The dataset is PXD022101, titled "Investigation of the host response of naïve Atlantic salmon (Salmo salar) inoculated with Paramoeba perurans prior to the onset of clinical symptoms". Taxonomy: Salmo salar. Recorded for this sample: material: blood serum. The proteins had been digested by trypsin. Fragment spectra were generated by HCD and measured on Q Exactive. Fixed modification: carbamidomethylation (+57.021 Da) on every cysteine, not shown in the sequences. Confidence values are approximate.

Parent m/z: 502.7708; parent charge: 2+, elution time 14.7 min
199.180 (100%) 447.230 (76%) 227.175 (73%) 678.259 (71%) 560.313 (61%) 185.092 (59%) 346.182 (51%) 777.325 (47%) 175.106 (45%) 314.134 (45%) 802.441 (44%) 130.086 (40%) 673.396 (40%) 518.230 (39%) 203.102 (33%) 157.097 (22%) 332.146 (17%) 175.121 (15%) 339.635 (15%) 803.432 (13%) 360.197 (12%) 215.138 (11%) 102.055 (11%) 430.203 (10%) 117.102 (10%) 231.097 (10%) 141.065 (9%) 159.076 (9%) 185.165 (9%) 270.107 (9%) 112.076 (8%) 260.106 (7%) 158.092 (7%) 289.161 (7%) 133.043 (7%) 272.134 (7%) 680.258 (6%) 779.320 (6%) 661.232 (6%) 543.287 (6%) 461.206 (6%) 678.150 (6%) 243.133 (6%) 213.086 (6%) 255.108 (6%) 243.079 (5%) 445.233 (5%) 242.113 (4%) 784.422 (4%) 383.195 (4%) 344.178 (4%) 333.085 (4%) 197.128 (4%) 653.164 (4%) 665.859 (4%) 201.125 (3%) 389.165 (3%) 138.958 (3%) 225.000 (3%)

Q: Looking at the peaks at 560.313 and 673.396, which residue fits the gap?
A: The peaks are 113.083 apart, matching leucine or isoleucine (L/I) with residue mass 113.084.

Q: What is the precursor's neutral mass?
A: It is 1003.527 Da, since (m/z − 1.00728) × 2 gives that value.

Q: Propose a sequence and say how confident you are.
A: TTELISANR (prob. 99%)

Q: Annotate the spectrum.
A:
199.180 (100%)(n/a) 447.230 (76%)(y4) 227.175 (73%)(n/a) 678.259 (71%)(n/a) 560.313 (61%)(y5) 185.092 (59%)(b2-H2O) 346.182 (51%)(n/a) 777.325 (47%)(n/a) 175.106 (45%)(a2) 314.134 (45%)(b3-H2O) 802.441 (44%)(y7) 130.086 (40%)(n/a) 673.396 (40%)(y6) 518.230 (39%)(n/a) 203.102 (33%)(b2) 157.097 (22%)(n/a) 332.146 (17%)(b3) 175.121 (15%)(y1) 339.635 (15%)(n/a) 803.432 (13%)(n/a) 360.197 (12%)(y3) 215.138 (11%)(int(EL-CO)) 102.055 (11%)(E immonium) 430.203 (10%)(y4-NH3) 117.102 (10%)(n/a) 231.097 (10%)(int(TE)) 141.065 (9%)(int(SA-H2O)) 159.076 (9%)(int(SA)) 185.165 (9%)(n/a) 270.107 (9%)(n/a) 112.076 (8%)(n/a) 260.106 (7%)(n/a) 158.092 (7%)(y1-NH3) 289.161 (7%)(y2) 133.043 (7%)(n/a) 272.134 (7%)(y2-NH3) 680.258 (6%)(n/a) 779.320 (6%)(n/a) 661.232 (6%)(n/a) 543.287 (6%)(y5-NH3) 461.206 (6%)(n/a) 678.150 (6%)(n/a) 243.133 (6%)(int(EL)) 213.086 (6%)(int(TE-H2O)) 255.108 (6%)(n/a) 243.079 (5%)(n/a) 445.233 (5%)(b4) 242.113 (4%)(n/a) 784.422 (4%)(y7-H2O) 383.195 (4%)(n/a) 344.178 (4%)(int(TEL)) 333.085 (4%)(n/a) 197.128 (4%)(n/a) 653.164 (4%)(n/a) 665.859 (4%)(n/a) 201.125 (3%)(n/a) 389.165 (3%)(n/a) 138.958 (3%)(n/a) 225.000 (3%)(n/a)
Apparently also in the isolation window: LLVCGDGGGR/2 at m/z 502.25, with b2 227.18, y4 346.18, y5 461.21, y6 518.23, y7 678.26, y8 777.33